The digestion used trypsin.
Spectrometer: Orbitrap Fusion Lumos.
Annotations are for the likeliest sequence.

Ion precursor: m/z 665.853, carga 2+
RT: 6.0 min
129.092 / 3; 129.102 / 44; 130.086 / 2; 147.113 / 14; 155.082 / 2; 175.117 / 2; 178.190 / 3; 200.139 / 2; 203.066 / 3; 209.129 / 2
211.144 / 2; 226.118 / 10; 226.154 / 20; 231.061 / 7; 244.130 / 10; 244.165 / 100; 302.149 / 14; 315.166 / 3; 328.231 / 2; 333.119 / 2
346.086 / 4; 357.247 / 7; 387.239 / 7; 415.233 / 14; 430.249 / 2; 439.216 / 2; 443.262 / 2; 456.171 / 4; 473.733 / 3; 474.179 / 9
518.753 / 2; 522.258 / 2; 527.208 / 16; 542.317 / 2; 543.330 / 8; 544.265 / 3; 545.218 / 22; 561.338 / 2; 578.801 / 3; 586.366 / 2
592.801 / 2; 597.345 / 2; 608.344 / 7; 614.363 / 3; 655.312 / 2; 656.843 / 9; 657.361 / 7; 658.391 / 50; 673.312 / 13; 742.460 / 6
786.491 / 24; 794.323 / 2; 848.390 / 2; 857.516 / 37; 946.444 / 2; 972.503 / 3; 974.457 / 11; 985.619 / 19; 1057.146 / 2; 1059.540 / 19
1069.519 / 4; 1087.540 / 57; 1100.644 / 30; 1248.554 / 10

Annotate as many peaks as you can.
{"y1": 147.113, "y2": 244.165, "y3": 357.247, "y5": 561.338, "y6": 658.391, "y7": 786.491, "y8": 857.516, "y9": 985.619, "y10": 1100.644, "y11²⁺": 608.344, "b2": 231.061, "b3": 346.086, "b4": 474.179, "b5": 545.218, "b6": 673.312, "b9": 974.457, "b10": 1087.540, "b11²⁺": 592.801, "y1-H2O": 129.102, "y1-NH3": 130.086, "y2-H2O": 226.154, "y10-NH3²⁺": 542.317, "b4-H2O": 456.171, "b5-H2O": 527.208, "b6-H2O": 655.312, "b10-H2O": 1069.519, "a2": 203.066, "a10": 1059.540, "prec-H2O²⁺": 656.843, "PG internal": 155.082, "KA internal": 200.139, "LP internal": 211.144, "DK internal": 244.130, "PGF internal": 302.149, "DKA internal": 315.166, "KAK internal": 328.231, "PGFL internal": 415.233, "DKAK internal": 443.262}

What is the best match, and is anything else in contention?
DDDKAKPGFLPK
ID confidence: very strong
Other candidates: none close

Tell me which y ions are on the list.
y1, y2, y3, y5, y6, y7, y8, y9, y10 and y11.

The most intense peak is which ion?
m/z 244.165, ion y2, the last 2 residues (PK), charge 1+.